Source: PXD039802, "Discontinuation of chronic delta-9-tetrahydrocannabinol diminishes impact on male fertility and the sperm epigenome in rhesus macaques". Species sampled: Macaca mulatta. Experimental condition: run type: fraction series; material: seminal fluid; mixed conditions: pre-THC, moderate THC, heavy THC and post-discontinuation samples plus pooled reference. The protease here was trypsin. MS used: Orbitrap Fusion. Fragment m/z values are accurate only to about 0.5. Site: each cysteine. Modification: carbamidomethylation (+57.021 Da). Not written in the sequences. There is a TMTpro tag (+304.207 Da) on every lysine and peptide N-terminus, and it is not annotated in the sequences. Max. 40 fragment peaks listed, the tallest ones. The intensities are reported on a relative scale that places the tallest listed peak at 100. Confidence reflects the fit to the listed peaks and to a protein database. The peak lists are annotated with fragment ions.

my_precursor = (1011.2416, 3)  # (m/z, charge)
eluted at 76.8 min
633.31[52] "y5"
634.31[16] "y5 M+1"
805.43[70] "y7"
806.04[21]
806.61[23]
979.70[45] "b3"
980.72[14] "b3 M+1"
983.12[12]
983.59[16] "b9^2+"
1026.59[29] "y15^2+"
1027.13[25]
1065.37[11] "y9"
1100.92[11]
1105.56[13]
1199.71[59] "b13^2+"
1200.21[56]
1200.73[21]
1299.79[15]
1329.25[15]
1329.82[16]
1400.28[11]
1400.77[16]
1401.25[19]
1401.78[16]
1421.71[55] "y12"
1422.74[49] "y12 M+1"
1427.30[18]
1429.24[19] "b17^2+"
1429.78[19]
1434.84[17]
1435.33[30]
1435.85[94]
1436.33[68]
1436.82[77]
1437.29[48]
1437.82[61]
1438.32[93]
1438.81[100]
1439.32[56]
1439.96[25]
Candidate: ELKPTKPMQFLGDEETVR via the M+1 peak
Conf.: fairly confident, 85%
Runners-up: none
Modified residues: only the fixed ones | Elemental formula: C117[13C]21H227N27[15N]6O39S | Calculated monoisotopic mass: 3029.7041 Da | Matched intensity: 30% | Backbone bonds with an ion: 6 of 17 | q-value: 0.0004 | Taxon: Macaca mulatta | Observed mass: 3030.703 Da (M+1 peak) | Order not shown by the fragments: E1-K3, P4-K6, P7-Q9, F10-L11, G12-D13, E14-V17